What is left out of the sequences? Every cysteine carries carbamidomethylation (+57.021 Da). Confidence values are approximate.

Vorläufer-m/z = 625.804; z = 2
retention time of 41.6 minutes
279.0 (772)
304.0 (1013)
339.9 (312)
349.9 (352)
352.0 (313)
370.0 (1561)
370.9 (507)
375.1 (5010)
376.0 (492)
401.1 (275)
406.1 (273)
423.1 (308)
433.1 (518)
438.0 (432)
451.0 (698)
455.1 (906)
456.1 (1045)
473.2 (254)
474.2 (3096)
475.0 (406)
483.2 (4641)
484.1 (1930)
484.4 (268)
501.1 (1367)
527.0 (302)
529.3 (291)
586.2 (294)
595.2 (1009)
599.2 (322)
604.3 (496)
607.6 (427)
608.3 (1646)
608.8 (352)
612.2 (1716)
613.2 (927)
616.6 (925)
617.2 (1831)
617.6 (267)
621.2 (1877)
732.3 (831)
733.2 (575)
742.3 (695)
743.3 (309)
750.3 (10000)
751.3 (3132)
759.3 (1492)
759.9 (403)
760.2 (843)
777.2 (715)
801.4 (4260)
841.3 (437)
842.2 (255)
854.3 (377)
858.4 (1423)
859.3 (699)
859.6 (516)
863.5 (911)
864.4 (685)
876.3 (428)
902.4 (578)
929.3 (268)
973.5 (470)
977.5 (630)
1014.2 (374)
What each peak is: 304.0 (y2) | 370.0 (b4-H2O) | 370.9 (b4-H2O isotope) | 375.1 (y3) | 376.0 (y3 isotope) | 456.1 (y4-H2O) | 473.2 (a5) | 474.2 (y4) | 475.0 (y4 isotope) | 483.2 (b5-H2O) | 501.1 (b5) | 612.2 (b6-H2O) | 616.6 (precursor-H2O²⁺) | 621.2 (y5) | 732.3 (y6-H2O) | 750.3 (y6) | 751.3 (y6 isotope) | 759.3 (b7-H2O) | 777.2 (b7) | 858.4 (b8-H2O) | 863.5 (y7) | 876.3 (b8) | 929.3 (b9-H2O) | 977.5 (y8)
What it could be:
- EGSNIEFVAER: 0.99
Molecular formula: C53H83N15O20
Theoretical neutral mass: 1249.5939 Da
Bonds covered: 7 of 10
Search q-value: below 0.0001
Measured neutral mass: 1249.593 Da

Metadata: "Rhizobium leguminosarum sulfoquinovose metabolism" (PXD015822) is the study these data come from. The sample originates from Rhizobium cf. leguminosarum. Experimental condition: material: whole cell lysate; treatment: sulfoquinovose. The proteins were cleaved with trypsin. Spectra were acquired by CID fragmentation; the instrument was LTQ Orbitrap Elite. Fragment m/z values are accurate only to about 0.5.